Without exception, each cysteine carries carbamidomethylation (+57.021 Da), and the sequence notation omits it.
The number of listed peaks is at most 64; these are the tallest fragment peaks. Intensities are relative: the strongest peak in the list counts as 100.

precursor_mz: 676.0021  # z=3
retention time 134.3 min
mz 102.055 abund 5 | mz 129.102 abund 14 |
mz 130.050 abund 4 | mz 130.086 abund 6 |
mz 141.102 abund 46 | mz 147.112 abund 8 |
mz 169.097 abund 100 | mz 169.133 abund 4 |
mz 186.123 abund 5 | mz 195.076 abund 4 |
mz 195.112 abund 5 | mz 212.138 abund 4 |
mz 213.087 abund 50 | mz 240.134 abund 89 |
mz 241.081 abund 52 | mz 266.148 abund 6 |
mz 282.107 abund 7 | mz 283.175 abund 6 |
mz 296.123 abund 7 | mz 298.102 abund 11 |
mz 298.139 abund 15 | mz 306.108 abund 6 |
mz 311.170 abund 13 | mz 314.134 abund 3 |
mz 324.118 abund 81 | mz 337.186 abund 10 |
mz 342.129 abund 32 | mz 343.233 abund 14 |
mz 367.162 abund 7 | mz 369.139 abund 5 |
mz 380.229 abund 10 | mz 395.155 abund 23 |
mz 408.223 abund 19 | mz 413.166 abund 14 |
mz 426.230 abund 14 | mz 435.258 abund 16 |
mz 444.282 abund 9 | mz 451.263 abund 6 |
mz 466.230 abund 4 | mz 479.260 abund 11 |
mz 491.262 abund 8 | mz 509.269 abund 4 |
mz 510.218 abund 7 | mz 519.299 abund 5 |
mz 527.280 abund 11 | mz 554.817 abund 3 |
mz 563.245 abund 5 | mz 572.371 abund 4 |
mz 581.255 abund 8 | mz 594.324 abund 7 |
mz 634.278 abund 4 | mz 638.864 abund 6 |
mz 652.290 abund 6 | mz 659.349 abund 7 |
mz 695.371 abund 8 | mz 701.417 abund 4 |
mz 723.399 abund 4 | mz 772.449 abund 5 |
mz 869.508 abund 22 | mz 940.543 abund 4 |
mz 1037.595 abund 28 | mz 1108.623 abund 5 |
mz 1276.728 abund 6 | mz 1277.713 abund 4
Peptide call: (ac)-S(ph)ETAPAAPAAPAPAEKTPVK
Chance of being right: 0.70
Competing matches: (ac)-SET(ph)APAAPAAPAPAEKTPVK - 0.30
Too few site-determining ions to place the modification firmly.
Protein match: Histone H1.4 (H1-4, P10412)
Protein positions: 2-21
Protein's organism: Homo sapiens
Fragment matches for the leading candidate: [(102.055, "Imm-E"), (129.102, "y1-H2O"), (130.086, "y1-NH3"), (147.112, "y1"), (240.134, "internal-APA"), (241.081, "b2-H3PO4"), (266.148, "internal-PAP"), (298.139, "internal-PAE"), (311.170, "internal-APAA"), (337.186, "internal-PAAP"), (342.129, "b3-H3PO4"), (343.233, "y3"), (408.223, "internal-PAAPA"), (413.166, "b4-H3PO4"), (426.230, "internal-PAEK"), (435.258, "y8++"), (444.282, "y4"), (466.230, "internal-PAPAE"), (479.260, "internal-PAAPAA"), (510.218, "b5-H3PO4"), (519.299, "y10++"), (527.280, "internal-PAEKT"), (554.817, "y11++"), (572.371, "y5"), (581.255, "b6-H3PO4"), (594.324, "internal-PAPAEK"), (638.864, "y13++"), (652.290, "b7-H3PO4"), (701.417, "y6"), (772.449, "y7"), (869.508, "y8"), (940.543, "y9"), (1037.595, "y10"), (1108.623, "y11"), (1276.728, "y13")]

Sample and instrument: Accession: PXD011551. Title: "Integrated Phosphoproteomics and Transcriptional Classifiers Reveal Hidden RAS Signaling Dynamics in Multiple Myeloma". Sample origin: Homo sapiens. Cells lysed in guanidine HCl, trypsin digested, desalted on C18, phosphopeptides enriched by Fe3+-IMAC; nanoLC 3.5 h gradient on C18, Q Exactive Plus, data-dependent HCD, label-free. Sample conditions: health: multiple myeloma; strain: MM.1S; extract: phosphopeptide enrichment (Fe3+-IMAC). Digestion was done with trypsin. Setup: Q Exactive Plus, HCD.